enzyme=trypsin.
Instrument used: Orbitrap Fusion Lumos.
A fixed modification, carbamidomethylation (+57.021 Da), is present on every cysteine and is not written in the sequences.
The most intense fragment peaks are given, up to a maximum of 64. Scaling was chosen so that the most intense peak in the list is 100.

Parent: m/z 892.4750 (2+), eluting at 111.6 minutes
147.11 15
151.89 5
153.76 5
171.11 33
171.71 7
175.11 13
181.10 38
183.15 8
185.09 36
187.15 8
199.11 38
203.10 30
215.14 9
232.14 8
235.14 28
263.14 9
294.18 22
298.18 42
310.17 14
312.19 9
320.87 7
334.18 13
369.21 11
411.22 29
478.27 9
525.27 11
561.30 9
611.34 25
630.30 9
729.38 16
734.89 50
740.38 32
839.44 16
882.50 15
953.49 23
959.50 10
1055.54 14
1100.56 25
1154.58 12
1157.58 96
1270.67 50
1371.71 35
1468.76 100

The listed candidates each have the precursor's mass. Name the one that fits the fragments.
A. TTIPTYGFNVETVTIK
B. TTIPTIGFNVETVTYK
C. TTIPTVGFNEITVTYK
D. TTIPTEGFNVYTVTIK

Final answer: B, TTIPTIGFNVETVTYK. Matched b and y ions per candidate: 6 for A, 14 for B, 9 for C and 6 for D.

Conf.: 99%
Peak assignments: y13+ at 1468.76, y10+ at 1157.58, y13++ at 734.89, y11+ at 1270.67, b3-H2O+ at 298.18, internal-PT at 199.11, internal-PT-H2O at 181.10, b2-H2O+ at 185.09, y12+ at 1371.71, internal-IG at 171.11, y6+ at 740.38, b2+ at 203.10, y3+ at 411.22, y9+ at 1100.56, y5+ at 611.34, y8+ at 953.49, internal-TIP-H2O at 294.18, y7+ at 839.44, y1+ at 147.11, y2+ at 310.17, a2+ at 175.11, internal-PTIG at 369.21, internal-TIP at 312.19, internal-TI at 215.14, internal-TI-CO at 187.15